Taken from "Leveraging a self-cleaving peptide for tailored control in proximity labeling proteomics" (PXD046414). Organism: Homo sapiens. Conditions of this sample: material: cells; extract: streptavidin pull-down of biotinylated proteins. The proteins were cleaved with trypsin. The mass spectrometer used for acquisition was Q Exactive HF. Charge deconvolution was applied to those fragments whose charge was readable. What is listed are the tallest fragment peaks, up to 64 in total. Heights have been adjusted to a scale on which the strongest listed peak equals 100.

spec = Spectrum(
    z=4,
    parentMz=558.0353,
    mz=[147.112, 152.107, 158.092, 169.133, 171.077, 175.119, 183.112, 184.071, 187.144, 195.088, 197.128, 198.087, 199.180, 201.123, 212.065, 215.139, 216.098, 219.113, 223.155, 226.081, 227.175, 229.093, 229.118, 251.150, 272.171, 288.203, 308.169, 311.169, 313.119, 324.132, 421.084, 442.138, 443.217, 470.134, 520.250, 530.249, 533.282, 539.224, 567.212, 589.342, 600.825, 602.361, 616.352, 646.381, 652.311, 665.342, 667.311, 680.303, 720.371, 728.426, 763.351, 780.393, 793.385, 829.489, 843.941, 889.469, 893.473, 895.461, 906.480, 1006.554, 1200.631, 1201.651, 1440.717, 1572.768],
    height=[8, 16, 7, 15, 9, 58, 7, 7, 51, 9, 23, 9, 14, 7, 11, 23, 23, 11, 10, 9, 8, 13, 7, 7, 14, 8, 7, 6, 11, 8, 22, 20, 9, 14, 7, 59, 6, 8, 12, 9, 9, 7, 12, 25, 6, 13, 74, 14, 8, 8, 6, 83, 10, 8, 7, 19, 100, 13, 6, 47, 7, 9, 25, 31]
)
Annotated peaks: y1-NH3 158.09; y1 175.12; a2 187.14; internal GH 195.09; b2-H2O 197.13; internal TN-H2O 198.09; internal II-CO 199.18; internal LD-CO 201.12; b2 215.14; internal TN 216.10; internal HI-CO 223.16; internal II 227.18; internal NN 229.09; internal LD 229.12; internal HI 251.15; internal GHI 308.17; b3-H2O 311.17; internal EGH 324.13; b4 443.22; y4 530.25; y10^2+ 600.83; y11^2+ 665.34; y5 667.31; y12-H2O^2+ 720.37; y6 780.39; y7 893.47; y8 1006.55; y10 1200.63; y12-NH3 1440.72; y13 1572.77
Top hit: LTNNTLDQEGHIILHSMHR (0.99)
Modified residues: none | Chemical formula: C94H153N31O30S | Protein match: MAX gene-associated protein (MGA, Q8IWI9) | Location: 181-199 | Taxon: Homo sapiens